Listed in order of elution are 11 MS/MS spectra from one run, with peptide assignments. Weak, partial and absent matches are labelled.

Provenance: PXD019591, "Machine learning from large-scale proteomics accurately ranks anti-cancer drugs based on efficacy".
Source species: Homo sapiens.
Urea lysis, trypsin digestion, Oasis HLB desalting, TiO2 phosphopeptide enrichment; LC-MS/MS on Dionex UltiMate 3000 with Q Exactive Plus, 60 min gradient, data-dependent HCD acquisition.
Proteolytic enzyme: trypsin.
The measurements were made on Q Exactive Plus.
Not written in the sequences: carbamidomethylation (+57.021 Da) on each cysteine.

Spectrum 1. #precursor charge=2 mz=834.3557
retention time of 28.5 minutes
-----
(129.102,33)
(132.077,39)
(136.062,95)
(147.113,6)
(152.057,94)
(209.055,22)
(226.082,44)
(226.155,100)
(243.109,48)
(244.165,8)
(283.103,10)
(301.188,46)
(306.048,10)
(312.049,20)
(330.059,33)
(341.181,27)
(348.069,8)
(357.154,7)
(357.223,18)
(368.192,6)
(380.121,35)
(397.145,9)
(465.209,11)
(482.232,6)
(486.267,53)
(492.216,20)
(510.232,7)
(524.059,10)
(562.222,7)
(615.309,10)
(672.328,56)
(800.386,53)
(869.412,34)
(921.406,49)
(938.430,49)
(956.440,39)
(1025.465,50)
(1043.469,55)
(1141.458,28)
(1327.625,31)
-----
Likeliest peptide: NQGGGLSSS[Phospho]GAGEGQGPK [high]; else NQGGGLSS[Phospho]SGAGEGQGPK [very low]
Localization is not certain.
Mods: phosphorylation on S9; Intensity explained: 53%; Stretches of unproven order: N1-Q2, G5-L6, S7-S9, G10-A11, G14-Q15
Marked peaks under the best match: 129.10: y1-H2O+, 147.11: y1+, 226.08: b2-NH3+, 226.16: y2-H2O+, 243.11: b2+, 244.17: y2+, 283.10: b3-NH3+, 301.19: y3+, 357.15: b4+, 397.15: b5-NH3+, 486.27: y5+, 510.23: b6-NH3+, 562.22: y12-H2O++, 615.31: y6+, 672.33: y7+, 800.39: y9+, 869.41: y10-H3PO4+, 956.44: y11-H3PO4+, 1043.47: y12-H3PO4+, 1141.46: y12+, 1327.63: y16-H3PO4+

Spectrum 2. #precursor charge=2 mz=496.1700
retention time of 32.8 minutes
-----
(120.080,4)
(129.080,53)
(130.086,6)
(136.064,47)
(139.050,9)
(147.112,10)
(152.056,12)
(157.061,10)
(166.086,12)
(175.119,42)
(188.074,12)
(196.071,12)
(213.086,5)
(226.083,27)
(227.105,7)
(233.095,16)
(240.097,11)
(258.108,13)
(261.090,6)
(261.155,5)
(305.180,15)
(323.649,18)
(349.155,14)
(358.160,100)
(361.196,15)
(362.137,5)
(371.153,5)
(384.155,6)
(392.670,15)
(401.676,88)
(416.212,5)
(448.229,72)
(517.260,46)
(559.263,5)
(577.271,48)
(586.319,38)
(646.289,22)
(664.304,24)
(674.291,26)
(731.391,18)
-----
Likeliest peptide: S[Phospho]CSESWR [high]
Mods: phosphorylation on S1; Intensity explained: 27%; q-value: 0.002; Stretches of unproven order: S1-C2
Marked peaks: 175.12: y1+, 323.65: y5-H2O++, 361.20: y2+, 448.23: y3+, 559.26: y4-H2O+, 577.27: y4+, 646.29: y5-H2O+, 664.30: y5+

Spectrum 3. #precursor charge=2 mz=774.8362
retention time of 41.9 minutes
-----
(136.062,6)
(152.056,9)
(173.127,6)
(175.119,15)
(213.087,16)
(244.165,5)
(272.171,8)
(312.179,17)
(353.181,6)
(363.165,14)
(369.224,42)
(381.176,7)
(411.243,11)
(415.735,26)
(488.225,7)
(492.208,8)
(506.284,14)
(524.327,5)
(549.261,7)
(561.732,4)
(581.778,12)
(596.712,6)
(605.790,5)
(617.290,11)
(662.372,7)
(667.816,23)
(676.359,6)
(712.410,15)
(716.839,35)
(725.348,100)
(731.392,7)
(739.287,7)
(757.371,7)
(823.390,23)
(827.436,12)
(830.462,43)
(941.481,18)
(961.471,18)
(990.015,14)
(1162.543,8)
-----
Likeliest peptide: [Gln->pyro-Glu]-QVST[Phospho]ENDSTLVHR [low]; else [Gln->pyro-Glu]-QVS[Phospho]TENDSTLVHR [low]
Localization is not certain.
Marked peaks under the best match: 175.12: y1+, 312.18: y2+, 381.18: b4-H3PO4+, 411.24: y3+, 524.33: y4+, 712.41: y6+, 739.29: b7-H3PO4+, 827.44: y7+, 941.48: y8+

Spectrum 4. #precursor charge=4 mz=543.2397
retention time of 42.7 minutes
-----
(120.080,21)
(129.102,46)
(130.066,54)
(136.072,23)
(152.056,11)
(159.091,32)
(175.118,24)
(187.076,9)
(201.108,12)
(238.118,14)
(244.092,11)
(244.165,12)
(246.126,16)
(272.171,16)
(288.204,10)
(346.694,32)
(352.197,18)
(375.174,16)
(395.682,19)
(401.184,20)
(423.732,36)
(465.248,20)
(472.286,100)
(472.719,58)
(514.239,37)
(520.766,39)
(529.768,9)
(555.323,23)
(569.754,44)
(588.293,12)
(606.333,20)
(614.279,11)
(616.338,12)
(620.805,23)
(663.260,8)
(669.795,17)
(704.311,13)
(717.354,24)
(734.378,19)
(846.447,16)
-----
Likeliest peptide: KLSSWDQAET[Phospho]PGHT[Phospho]PSLR [high]
Mods: phosphorylation on T10 and phosphorylation on T14; Intensity explained: 46%; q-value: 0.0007; Stretches of unproven order: K1-D6, A8-T10, P11-G12, H13-T14, P15-S16
Marked peaks: 159.09: imm(W), 175.12: y1+, 244.09: int(DQ), 288.20: y2+, 346.69: y6-H3PO4++, 395.68: y6++, 423.73: y8-H3PO4++, 472.29: y4+, 472.72: y8++, 514.24: b9-H2O++, 555.32: y5-H3PO4+, 614.28: y11-H3PO4++, 663.26: y11++, 717.35: b6+, 846.45: y8-H3PO4+

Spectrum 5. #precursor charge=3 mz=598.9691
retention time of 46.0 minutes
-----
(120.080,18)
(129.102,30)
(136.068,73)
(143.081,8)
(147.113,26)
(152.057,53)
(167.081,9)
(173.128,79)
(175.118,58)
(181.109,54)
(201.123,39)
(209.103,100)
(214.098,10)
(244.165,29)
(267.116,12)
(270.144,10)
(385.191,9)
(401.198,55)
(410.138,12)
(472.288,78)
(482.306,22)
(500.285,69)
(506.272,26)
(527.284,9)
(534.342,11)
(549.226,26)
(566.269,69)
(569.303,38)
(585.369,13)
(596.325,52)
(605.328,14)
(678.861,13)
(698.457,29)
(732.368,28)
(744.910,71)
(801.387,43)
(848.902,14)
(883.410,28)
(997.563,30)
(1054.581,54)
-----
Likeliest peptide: HAPSLHGS[Phospho]TELLPLSR [moderate]; else HAPSLHGST[Phospho]ELLPLSR [very low]
Localization is not certain.
Marked peaks under the best match: 173.13: int(SL-CO), 175.12: y1+, 181.11: a2+, 201.12: int(SL), 209.10: b2+, 385.19: b8-H3PO4++, 472.29: y4+, 506.27: b5+, 549.23: b10++, 585.37: y5+, 596.33: y11-H3PO4++, 698.46: y6+, 744.91: y14-H3PO4++, 997.56: y9-H3PO4+, 1054.58: y10-H3PO4+

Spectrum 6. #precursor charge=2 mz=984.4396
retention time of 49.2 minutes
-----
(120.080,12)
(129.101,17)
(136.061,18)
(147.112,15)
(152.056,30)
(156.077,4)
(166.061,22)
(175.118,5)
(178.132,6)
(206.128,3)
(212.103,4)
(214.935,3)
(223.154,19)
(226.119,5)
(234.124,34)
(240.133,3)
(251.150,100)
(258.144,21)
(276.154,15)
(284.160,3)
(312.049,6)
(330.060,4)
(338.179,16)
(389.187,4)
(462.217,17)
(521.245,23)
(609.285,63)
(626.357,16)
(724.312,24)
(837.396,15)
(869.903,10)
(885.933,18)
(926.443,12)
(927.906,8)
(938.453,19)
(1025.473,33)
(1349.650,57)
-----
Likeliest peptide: LHSS[Phospho]NPNLSTLDFGEEK [moderate]; else LHS[Phospho]SNPNLSTLDFGEEK [very low]
Localization is not certain.
Marked peaks under the best match: 120.08: imm(F), 129.10: y1-H2O+, 147.11: y1+, 212.10: int(NP), 223.15: a2+, 251.15: b2+, 258.14: y2-H2O+, 276.15: y2+, 338.18: b3+, 462.22: y4+, 521.25: b5-H3PO4+, 609.29: y5+, 724.31: y6+, 837.40: y7+, 1025.47: y9+, 1349.65: y12+

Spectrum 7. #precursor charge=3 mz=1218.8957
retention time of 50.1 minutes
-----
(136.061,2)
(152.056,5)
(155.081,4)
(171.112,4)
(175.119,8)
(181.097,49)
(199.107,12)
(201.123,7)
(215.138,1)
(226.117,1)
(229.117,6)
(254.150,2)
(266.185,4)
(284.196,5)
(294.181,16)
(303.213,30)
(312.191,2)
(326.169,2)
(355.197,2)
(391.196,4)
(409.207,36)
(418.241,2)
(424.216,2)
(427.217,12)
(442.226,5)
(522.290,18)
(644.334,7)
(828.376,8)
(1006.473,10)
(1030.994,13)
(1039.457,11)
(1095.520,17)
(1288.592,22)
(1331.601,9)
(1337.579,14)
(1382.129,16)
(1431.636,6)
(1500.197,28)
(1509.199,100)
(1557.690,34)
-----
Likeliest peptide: DLPTIPGVTSPSSDEPPMEASQSHLRNS[Phospho]PEDKR [moderate]; else DLPTIPGVTSPSSDEPPMEASQS[Phospho]HLRNSPEDKR [very low]; else DLPTIPGVTSPSSDEPPMEAS[Phospho]QSHLRNSPEDKR [very low]
Localization is not certain.
Marked peaks under the best match: 155.08: int(PG), 171.11: int(PT-CO), 175.12: y1+, 181.10: int(PT-H2O), 199.11: int(PT), 201.12: a2+, 215.14: int(TI), 229.12: b2+, 254.15: int(PGV), 294.18: int(LPT-H2O), 303.21: y2+, 312.19: int(LPT), 326.17: b3+, 355.20: int(PGVT), 409.21: b4-H2O+, 418.24: y3+, 427.22: b4+, 442.23: int(PGVTS), 522.29: b5-H2O+, 644.33: y5+, 1030.99: y18-H3PO4++, 1095.52: y19-H3PO4++, 1288.59: y23-H3PO4++, 1337.58: y23++, 1509.20: y28-H3PO4++

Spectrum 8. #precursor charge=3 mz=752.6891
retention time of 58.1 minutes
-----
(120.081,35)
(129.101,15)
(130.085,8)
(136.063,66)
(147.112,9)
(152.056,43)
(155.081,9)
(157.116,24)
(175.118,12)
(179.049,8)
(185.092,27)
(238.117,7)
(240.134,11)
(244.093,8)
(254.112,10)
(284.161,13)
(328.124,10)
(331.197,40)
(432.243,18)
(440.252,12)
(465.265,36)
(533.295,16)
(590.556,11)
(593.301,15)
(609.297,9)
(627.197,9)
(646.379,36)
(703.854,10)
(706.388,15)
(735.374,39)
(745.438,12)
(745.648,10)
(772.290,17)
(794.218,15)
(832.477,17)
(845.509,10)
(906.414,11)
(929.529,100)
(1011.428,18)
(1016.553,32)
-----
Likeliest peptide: DSMNATST[Phospho]PAALSPSVLTTPSK [very low]; else DSMNATS[Phospho]TPAALSPSVLTTPSK [very low]; else DS[Phospho]MNATSTPAALSPSVLTTPSK [very low]; else DSMNAT[Phospho]STPAALSPSVLTTPSK [very low]
Localization is not certain.
Marked peaks under the best match: 129.10: y1-H2O+, 130.09: y1-NH3+, 147.11: y1+, 240.13: int(PAA), 284.16: int(PSV), 331.20: y3+, 432.24: y4+, 440.25: int(PAALS), 465.27: y9++, 533.30: y5+, 646.38: y6+, 745.44: y7+, 832.48: y8+, 929.53: y9+, 1016.55: y10+

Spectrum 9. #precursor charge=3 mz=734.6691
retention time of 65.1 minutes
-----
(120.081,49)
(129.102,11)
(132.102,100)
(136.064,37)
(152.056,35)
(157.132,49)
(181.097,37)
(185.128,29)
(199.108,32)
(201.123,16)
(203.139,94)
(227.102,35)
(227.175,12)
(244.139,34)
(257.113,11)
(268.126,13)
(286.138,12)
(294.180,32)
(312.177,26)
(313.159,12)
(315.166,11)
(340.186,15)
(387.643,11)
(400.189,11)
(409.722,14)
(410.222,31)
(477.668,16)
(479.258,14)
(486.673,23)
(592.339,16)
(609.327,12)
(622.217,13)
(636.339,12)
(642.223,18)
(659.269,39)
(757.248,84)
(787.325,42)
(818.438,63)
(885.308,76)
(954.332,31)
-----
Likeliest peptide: RSS[Phospho]SSGDQSSDSLNSPTLLAL [low]; else RSSS[Phospho]SGDQSSDSLNSPTLLAL [very low]; else RS[Phospho]SSSGDQSSDSLNSPTLLAL [very low]; else RSSSS[Phospho]GDQSSDSLNSPTLLAL [very low]
Localization is not certain.
Marked peaks under the best match: 132.10: y1+, 181.10: int(PT-H2O), 185.13: y2-H2O+, 199.11: int(PT), 201.12: int(SL), 203.14: y2+, 227.18: int(LL), 244.14: b2+, 268.13: int(SPT-H2O), 286.14: int(SPT), 313.16: b3-H3PO4+, 315.17: int(SLN), 400.19: b4-H3PO4+, 477.67: b9-H2O++, 486.67: b9++, 622.22: b12-H2O++, 642.22: b6+, 659.27: b7-H3PO4+, 757.25: b7+, 787.33: b8-H3PO4+, 885.31: b8+, 954.33: b9-H2O+

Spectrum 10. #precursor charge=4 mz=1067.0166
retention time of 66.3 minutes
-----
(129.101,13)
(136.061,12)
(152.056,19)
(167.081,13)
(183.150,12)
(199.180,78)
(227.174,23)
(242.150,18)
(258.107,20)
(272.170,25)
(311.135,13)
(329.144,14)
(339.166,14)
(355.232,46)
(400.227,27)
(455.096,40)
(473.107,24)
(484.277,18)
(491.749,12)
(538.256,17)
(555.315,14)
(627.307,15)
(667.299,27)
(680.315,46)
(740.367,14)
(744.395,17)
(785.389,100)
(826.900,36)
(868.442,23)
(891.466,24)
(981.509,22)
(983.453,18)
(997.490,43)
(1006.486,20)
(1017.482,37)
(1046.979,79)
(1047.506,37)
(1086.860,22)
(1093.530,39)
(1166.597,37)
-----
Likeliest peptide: ILQEAQNLMALTNVDT[Phospho]PLKGGLNT[Phospho]PLHESDFSGVTPQR [low]; else ILQEAQNLMALT[Phospho]NVDTPLKGGLNT[Phospho]PLHESDFSGVTPQR [very low]
Localization is not certain.
Marked peaks under the best match: 199.18: a2+, 227.17: b2+, 242.15: int(LQ), 258.11: int(QE), 311.14: int(QEA-H2O), 329.14: int(QEA), 355.23: b3+, 400.23: y3+, 484.28: b4+, 538.26: y10-H2O++, 555.32: b5+, 680.32: y12++, 744.40: y7+, 785.39: y14++, 826.90: y15-H3PO4++, 891.47: y8+, 997.49: y19-H3PO4++, 1006.49: y9+, 1093.53: y10+, 1166.60: y22-H3PO4++

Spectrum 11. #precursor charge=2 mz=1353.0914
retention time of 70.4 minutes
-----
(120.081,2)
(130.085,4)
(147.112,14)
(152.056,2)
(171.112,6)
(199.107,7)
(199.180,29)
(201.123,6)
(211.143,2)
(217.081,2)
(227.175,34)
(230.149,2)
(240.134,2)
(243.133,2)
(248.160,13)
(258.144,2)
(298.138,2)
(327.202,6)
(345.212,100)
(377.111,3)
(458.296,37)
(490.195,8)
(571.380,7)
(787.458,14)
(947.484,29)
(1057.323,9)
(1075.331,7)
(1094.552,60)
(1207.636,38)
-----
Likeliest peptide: IIVTDS[Phospho]DDDDDDVIFCSEILPTK [low]; else IIVT[Phospho]DSDDDDDDVIFCSEILPTK [very low]
Localization is not certain.
Marked peaks under the best match: 120.08: imm(F), 130.09: y1-NH3+, 147.11: y1+, 171.11: int(PT-CO), 199.11: int(PT), 199.18: a2+, 201.12: int(VT), 211.14: int(LP), 217.08: int(TD), 227.18: b2+, 230.15: y2-H2O+, 243.13: int(EI), 248.16: y2+, 327.20: y3-H2O+, 345.21: y3+, 377.11: int(CSE), 458.30: y4+, 490.20: int(CSEI), 571.38: y5+, 787.46: y7+, 947.48: y8+, 1094.55: y9+, 1207.64: y10+